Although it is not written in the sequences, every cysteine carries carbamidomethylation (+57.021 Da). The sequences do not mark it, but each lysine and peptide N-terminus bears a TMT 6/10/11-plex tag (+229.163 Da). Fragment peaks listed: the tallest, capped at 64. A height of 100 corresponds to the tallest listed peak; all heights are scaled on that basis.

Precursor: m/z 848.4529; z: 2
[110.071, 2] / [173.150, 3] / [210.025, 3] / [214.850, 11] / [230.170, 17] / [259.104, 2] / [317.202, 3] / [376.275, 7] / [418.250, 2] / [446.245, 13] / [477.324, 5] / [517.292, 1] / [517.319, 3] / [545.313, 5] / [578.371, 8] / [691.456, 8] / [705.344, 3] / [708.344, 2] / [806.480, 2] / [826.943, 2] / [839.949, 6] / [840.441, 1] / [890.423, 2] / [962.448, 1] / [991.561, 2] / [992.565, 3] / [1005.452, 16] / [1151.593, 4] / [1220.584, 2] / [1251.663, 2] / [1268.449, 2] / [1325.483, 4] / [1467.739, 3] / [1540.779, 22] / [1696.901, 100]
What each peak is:
  376.275 y1+
  477.324 y2+
  578.371 y3+
  691.456 y4+
  806.480 y5+
  991.561 y7+
  1151.593 y8+
  317.202 b1+
  446.245 b2+
  545.313 b3+
  705.344 b4+
  890.423 b6+
  1005.452 b7+
  418.250 a2+
  517.319 a3+
  230.170 whole tag
Peptide call: SEVCGQDITTK - almost certain
Mods: only the fixed ones; Elemental formula: C65[13C]8H124N16[15N]2O25S; Calculated mass: 1694.8915 Da; Error: -0.1 ppm; Share of listed intensity explained: 37%; Cleavages seen: 9 of 10; Precursor neutral mass: 1694.891 Da; Peptide ends: one end was not made by the enzyme; Stretches of unproven order: G5-Q6

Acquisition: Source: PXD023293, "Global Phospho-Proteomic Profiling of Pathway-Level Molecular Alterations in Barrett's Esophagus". The origin of the sample is Homo sapiens. Experimental condition: material: esophageal biopsy; multiplexed: Barrett's esophagus, paired adjacent normal and non-Barrett's control biopsies. The protease here was trypsin. The data come from Q Exactive HF-X. Fragment peaks have been charge-reduced to 1+ wherever their charge could be determined.